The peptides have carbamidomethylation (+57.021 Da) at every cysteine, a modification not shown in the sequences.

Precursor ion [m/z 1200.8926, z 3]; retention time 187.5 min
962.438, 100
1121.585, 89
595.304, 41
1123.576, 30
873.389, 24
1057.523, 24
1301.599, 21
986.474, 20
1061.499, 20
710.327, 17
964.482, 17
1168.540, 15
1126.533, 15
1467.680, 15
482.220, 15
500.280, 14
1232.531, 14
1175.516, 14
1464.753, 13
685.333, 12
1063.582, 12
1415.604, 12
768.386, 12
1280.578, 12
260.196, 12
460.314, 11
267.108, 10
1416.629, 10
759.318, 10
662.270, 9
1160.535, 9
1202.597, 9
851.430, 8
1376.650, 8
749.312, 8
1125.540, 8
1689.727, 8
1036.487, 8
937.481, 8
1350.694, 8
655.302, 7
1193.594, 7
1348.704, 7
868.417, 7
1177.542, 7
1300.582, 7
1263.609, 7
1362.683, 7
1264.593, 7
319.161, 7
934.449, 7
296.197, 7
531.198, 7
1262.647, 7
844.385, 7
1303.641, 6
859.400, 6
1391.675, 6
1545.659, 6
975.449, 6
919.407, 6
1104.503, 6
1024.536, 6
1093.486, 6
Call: HEAFSLSM[Oxidation]ANAGPNTNGSQFFITTVPCSWLDGK
Match confidence: fairly high, 90%
Not ruled out: none in contention
Formula: C158H234N42O51S2; Precursor mass error: +3.1 ppm; Intensity explained: 26%; Bonds covered: 9 of 32; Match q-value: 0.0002; Taxon: Schistosoma mansoni; Neutral mass: 3599.656 Da; Stretches of unproven order: H1-E2, A3-L6, S7-M8, A9-A11, P13-I22, P26-L30, D31-K33
Peaks accounted for:
| m/z | ion |
|---|---|
| 319.16 | y3 |
| 962.44 | y8 |
| 1061.50 | y9 |
| 1263.61 | y11 |
| 267.11 | b2 |
| 685.33 | b6 |
| 919.41 | b8 |
| 1175.52 | b11 |
| 1232.53 | b12 |
| 934.45 | y16-H2O++ |
| 1168.54 | b12-CH4SO |
| 1160.54 | b22-H2O++ |
| 759.32 | PCSWLD internal |

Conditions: Sample from Schistosoma mansoni. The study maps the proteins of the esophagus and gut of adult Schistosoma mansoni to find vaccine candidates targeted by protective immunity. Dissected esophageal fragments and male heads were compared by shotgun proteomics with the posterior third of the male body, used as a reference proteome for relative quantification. Sample conditions: material: male head; time: adult, 45 days after mouse infection; sex: male. The enzyme used for digestion was trypsin.